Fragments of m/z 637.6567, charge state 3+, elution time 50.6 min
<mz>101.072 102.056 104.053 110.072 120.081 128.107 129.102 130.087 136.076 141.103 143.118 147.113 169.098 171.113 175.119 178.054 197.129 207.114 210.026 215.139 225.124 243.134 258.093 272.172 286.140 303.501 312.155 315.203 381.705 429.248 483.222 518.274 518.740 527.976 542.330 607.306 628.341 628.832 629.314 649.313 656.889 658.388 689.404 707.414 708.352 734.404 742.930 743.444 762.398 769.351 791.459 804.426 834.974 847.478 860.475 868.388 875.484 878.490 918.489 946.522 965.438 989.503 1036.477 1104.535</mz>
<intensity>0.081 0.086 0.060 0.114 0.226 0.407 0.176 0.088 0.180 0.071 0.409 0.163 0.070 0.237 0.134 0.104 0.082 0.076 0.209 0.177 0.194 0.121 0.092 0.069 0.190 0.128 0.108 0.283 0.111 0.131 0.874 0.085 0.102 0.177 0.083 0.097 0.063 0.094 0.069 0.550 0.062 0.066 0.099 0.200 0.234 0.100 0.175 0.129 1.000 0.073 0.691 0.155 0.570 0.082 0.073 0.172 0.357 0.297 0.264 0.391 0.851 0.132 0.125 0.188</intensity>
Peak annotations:
147.113 y1
607.306 y6
708.352 y7
868.388 y8
965.438 y9
483.222 y9++
1036.477 y10
518.740 y10++
518.274 b4
649.313 b5
762.398 b6
381.705 b6++
875.484 b7
946.522 b8
129.102 y1-H2O
130.087 y1-NH3
734.404 a6
141.103 int(AP-CO)
169.098 int(AP)
258.093 int(PC(+57.02))
104.053 imm. M
120.081 imm. F
Rank 1: RFDVMIIAPC(+57.02)TGNTTSK
Confidence: 99%
Precursor mass error: +4.8 ppm; Explained intensity: 45%; Bond coverage: 9 of 16; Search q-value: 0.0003; Neutral mass: 1909.948 Da; Stretches of unproven order: R1-V4, G12-S16

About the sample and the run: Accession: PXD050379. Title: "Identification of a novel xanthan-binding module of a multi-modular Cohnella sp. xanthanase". This sample is of Cohnella sp. origin. Conditions of this sample: strain: 56 VKM B-36720; genome: JAZDQE000000000; material: culture supernatant (secretome); extract: in-gel tryptic digest. The digest was prepared with trypsin. Spectra were recorded on Q Exactive HF using HCD fragmentation.